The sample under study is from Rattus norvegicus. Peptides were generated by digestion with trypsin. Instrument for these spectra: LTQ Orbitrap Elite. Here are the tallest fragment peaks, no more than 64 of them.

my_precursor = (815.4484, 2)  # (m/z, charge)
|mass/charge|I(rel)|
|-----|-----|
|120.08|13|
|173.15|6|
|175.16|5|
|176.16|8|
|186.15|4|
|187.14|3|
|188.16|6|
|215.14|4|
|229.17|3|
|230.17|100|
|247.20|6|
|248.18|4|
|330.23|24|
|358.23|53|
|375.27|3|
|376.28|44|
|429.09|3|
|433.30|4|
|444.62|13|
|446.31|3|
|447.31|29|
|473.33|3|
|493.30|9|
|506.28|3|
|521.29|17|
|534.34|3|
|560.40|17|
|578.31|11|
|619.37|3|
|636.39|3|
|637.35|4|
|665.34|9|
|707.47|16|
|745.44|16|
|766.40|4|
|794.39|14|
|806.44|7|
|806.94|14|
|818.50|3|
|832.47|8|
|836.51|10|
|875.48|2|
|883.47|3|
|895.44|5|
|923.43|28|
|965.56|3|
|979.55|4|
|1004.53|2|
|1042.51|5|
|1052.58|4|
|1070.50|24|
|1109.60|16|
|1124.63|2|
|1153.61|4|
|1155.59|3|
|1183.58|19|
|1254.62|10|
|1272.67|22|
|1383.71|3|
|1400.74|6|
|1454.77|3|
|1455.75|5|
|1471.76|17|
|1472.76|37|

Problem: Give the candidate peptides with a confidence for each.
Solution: [TMT6plex]-QYGSEEFLAK[TMT6plex] [99%]

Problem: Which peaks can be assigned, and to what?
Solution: 120.08 -> imm. F | 230.17 -> intact tag | 330.23 -> a_1 | 358.23 -> b_1 | 376.28 -> y_1 | 447.31 -> y_2 | 493.30 -> a_2 | 521.29 -> b_2 | 560.40 -> y_3 | 578.31 -> b_3 | 637.35 -> a_4 | 665.34 -> b_4 | 707.47 -> y_4 | 766.40 -> a_5 | 794.39 -> b_5 | 806.44 -> precursor-H2O^2 | 806.94 -> precursor-NH3^2 | 818.50 -> y_5-H2O | 836.51 -> y_5 | 895.44 -> a_6 | 923.43 -> b_6 | 965.56 -> y_6 | 1042.51 -> a_7 | 1052.58 -> y_7 | 1070.50 -> b_7 | 1109.60 -> y_8 | 1155.59 -> a_8 | 1183.58 -> b_8 | 1254.62 -> b_9 | 1272.67 -> y_9

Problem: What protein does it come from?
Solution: T-complex protein 1 subunit theta (Cct8, D4ACB8), residues 172 to 181.